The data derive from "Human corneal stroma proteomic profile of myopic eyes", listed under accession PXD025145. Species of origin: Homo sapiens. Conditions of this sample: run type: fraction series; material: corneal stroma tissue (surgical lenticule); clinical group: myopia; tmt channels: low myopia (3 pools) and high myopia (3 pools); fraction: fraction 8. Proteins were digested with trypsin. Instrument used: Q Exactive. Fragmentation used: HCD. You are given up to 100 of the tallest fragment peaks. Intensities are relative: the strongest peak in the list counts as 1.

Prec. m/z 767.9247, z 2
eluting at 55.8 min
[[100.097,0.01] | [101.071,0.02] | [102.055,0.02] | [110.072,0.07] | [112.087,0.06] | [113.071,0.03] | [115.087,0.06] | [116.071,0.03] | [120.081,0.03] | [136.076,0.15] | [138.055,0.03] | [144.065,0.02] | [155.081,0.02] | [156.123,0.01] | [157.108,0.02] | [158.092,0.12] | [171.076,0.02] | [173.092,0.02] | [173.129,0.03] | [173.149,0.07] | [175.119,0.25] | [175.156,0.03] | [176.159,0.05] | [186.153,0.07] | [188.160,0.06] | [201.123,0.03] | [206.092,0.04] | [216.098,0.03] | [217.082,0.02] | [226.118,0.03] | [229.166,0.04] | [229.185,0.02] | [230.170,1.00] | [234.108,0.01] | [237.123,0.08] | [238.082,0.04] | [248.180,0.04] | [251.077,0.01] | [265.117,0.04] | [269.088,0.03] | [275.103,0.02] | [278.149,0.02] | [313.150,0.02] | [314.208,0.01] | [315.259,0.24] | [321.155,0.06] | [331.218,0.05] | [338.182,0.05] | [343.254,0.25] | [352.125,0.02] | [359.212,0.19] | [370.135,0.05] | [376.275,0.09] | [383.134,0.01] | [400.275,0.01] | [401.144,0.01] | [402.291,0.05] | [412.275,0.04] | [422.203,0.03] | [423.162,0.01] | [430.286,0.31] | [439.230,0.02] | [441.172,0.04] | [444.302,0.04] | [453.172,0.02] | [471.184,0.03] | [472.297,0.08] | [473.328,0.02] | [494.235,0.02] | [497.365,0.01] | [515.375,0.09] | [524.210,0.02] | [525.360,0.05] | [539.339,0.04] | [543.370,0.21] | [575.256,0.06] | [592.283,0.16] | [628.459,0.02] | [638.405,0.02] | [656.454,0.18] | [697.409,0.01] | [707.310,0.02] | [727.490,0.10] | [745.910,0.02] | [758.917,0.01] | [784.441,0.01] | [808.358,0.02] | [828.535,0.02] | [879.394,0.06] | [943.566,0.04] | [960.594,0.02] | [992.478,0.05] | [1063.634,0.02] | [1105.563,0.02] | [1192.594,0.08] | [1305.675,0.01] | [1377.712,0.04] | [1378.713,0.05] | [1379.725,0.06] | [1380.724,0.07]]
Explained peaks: 175.119 y1, 338.182 y2, 439.230 y3, 592.283 y4, 707.310 y5, 808.358 y6, 879.394 y7, 992.478 y8, 1105.563 y9, 1192.594 y10, 343.254 b1, 430.286 b2, 543.370 b3, 656.454 b4, 727.490 b5, 828.535 b6, 943.566 b7, 157.108 y1-H2O, 158.092 y1-NH3, 321.155 y2-NH3, 422.203 y3-NH3, 575.256 y4-NH3, 412.275 b2-H2O, 525.360 b3-H2O, 315.259 a1, 402.291 a2, 515.375 a3, 628.459 a4, 758.917 p-H2O++, 155.081 int AT-H2O, 173.092 int AT, 173.129 int SI-CO, 201.123 int SI, 217.082 int TD, 237.123 int TY-CO, 265.117 int TY, 269.088 int DH(+15.99), 314.208 int SII, 352.125 int TDH(+15.99)-H2O, 370.135 int TDH(+15.99), 441.172 int ATDH(+15.99), 471.184 int TDH(+15.99)T, 110.072 imm. H, 112.087 imm. R-NH3, 136.076 imm. Y, 230.170 intact tag
Ranking:
* (+229.16)-LSIIATDH(+15.99)TYR: 0.90
Modified residues: a TMT 6/10/11-plex tag on the N-terminus and oxidation on H8; Monoisotopic mass: 1533.8354 Da; Precursor mass error: -0.4 ppm; Taxon: Homo sapiens; Neutral mass: 1533.835 Da; Order not fixed by the main ion series: none